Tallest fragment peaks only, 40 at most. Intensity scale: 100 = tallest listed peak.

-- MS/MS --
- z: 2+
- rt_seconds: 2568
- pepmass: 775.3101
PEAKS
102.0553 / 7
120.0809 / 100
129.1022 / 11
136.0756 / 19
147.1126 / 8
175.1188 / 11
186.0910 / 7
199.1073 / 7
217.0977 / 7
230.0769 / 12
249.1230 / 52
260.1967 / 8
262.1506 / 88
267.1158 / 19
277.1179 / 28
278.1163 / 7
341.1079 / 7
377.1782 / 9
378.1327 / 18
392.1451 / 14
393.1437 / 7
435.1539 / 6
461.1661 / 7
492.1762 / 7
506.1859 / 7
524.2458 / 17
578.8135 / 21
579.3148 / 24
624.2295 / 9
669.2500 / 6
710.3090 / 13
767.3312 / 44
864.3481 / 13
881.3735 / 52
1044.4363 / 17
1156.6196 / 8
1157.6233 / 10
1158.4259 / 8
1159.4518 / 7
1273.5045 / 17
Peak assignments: 175.1188 (y1+ +R) | 262.1506 (y2+ +S) | 377.1782 (y3+ +D) | 524.2458 (y4+ +F) | 710.3090 (y6+ +GE) | 767.3312 (y7+ +G) | 881.3735 (y8+ +N) | 1044.4363 (y9+ +Y) | 1273.5045 (y11+ +DN) | 277.1179 (b2+ +FE) | 392.1451 (b3+ +D) | 506.1859 (b4+ +N) | 669.2500 (b5+ +Y) | 864.3481 (y8-NH3+) | 249.1230 (a2+) | 230.0769 (int. DN) | 102.0553 (E immonium) | 120.0809 (F immonium) | 136.0756 (Y immonium)
Peptide call: FEDNYNGGEFDSR
Reliability: secure
Close rivals: nothing close
Formula: C66H88N18O26
Calculated monoisotopic mass: 1548.6117 Da
Error: -3.9 ppm
Cleavages seen: 10 of 12
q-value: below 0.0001
Neutral mass: 1548.606 Da

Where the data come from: This sample is of Drosophila melanogaster origin. The protease here was trypsin. Instrument: Q Exactive (fragmentation by HCD).